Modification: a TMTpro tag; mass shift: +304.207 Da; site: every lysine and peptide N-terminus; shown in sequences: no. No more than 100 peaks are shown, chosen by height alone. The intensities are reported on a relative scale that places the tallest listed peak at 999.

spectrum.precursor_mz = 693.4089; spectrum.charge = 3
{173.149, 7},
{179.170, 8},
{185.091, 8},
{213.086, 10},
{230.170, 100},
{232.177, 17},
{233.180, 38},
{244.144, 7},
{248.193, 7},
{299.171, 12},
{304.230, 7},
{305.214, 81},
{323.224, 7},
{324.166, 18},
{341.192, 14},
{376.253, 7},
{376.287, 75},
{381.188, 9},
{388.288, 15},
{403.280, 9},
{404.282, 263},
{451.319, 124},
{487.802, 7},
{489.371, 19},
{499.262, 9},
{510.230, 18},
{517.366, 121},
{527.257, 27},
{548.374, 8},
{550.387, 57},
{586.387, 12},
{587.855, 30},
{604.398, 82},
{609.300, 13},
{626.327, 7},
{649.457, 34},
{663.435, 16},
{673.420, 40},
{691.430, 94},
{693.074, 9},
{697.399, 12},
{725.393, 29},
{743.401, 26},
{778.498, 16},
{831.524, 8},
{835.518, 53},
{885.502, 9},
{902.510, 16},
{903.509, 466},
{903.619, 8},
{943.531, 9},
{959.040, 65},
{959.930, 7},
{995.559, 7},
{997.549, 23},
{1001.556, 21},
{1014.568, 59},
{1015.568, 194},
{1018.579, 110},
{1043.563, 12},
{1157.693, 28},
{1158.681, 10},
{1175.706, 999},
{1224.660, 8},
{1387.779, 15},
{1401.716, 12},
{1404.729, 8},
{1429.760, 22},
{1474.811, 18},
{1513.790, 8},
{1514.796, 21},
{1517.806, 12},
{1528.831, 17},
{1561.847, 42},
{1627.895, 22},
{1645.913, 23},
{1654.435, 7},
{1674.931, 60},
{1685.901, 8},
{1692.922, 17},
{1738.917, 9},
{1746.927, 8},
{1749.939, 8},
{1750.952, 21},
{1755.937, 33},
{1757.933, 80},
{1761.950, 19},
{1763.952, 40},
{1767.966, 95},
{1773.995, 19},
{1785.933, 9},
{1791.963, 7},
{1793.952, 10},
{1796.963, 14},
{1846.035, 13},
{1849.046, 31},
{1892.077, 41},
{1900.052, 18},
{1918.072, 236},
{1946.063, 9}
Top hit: VISSPDPSRGEVVK
Chance of being right: 0.99
Other contenders: n/a
Modified residues: only the fixed ones
Molecular formula: C79[13C]14H158N20[15N]4O28
Backbone bonds with an ion: 10 of 13
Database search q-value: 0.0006
Order not shown by the fragments: P5-D6, P7-R9
Annotated peaks: y1 = 451.32; y2 = 550.39; y3 = 649.46; y4 = 778.50; y5 = 835.52; y8 = 1175.71; y10 = 1387.78; y11 = 1474.81; y12 = 1561.85; y13 = 1674.93; b1 = 404.28; b2 = 517.37; b3 = 604.40; b4 = 691.43; b6 = 903.51; b11 = 1429.76; b12 = 1528.83; b13 = 1627.90; y6-NH3^2 = 487.80; y8-H2O = 1157.69; y8-NH3 = 1158.68; b3-H2O = 586.39; b4-H2O = 673.42; b6-H2O = 885.50; a1 = 376.29; a2 = 489.37; a4 = 663.44; internal SP = 185.09; internal PD = 213.09; internal PSR = 341.19; internal PSRGE = 527.26; internal PSRGEV = 626.33; cleaved tag = 305.21

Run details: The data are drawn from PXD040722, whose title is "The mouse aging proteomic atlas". Sample organism: Mus musculus. The sample: strain: C57BL/6J; genotype: wild type; mixed in run: ages 6, 15, 24 and 30 months. The digestion used trypsin. The mass spectrometer used for acquisition was Orbitrap Fusion Lumos.